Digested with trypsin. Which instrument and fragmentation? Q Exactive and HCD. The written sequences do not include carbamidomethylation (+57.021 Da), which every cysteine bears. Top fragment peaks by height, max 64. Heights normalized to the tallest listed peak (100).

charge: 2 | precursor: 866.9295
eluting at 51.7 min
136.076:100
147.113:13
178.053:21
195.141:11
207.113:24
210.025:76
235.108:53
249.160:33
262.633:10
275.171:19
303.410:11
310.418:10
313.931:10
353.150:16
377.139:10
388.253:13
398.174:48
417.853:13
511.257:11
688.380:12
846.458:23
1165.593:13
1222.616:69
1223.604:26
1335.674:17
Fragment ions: 136.076: imm Y, 1222.616: y13, 235.108: b2, 398.174: b3, 207.113: a2, 846.458: y9, 275.171: y3, 1335.674: y14, 1165.593: y12, 147.113: y1, 388.253: y4, 511.257: b4
Best match: YAYIGGFDGTSNVLAGK (99%)
Mods: none
Molecular formula: C79H117N19O25
Calculated mass: 1731.8468 Da
Precursor error: -1.4 ppm
Precursor neutral mass: 1731.844 Da
Stretches of unproven order: Y1-A2, G6-D8, G9-V13, A15-G16